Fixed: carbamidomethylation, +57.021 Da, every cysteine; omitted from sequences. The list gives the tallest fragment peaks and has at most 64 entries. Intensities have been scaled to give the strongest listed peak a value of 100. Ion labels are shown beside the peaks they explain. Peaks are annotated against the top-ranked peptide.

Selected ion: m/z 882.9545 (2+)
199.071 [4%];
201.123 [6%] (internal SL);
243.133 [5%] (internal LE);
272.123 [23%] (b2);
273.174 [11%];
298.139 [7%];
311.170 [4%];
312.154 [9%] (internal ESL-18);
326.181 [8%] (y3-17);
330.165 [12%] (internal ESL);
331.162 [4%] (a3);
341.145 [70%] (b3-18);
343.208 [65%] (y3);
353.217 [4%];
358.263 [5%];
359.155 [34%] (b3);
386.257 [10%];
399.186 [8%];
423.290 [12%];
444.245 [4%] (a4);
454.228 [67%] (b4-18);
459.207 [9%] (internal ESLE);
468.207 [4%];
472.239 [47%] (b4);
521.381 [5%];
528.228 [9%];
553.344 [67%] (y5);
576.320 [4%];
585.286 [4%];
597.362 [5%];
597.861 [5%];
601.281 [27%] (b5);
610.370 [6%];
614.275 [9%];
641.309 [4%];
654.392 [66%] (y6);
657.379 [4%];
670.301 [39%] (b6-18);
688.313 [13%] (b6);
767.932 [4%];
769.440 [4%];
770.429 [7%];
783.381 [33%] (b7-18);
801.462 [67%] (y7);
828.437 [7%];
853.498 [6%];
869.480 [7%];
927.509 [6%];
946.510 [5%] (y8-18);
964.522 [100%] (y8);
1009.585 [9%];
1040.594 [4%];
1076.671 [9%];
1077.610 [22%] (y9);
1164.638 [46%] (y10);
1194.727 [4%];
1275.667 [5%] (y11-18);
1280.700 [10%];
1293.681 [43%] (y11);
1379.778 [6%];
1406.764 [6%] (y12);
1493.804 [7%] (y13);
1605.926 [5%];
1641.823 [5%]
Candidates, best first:
1) (+43.01)-VESLESLYFTPIPAR | 0.90
Elemental formula: C81H125N19O25 | Error: -8.5 ppm | Matched intensity: 81% | Protein match: Nuclear mitotic apparatus protein 1 (NUMA1, Q14980) | Species: Homo sapiens | Neutral mass: 1763.894 Da | Order not shown by the fragments: V1-E2, P11-I12, P13-R15

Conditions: organism=Homo sapiens. Proteins were proteolysed with trypsin. Dissociation method: HCD.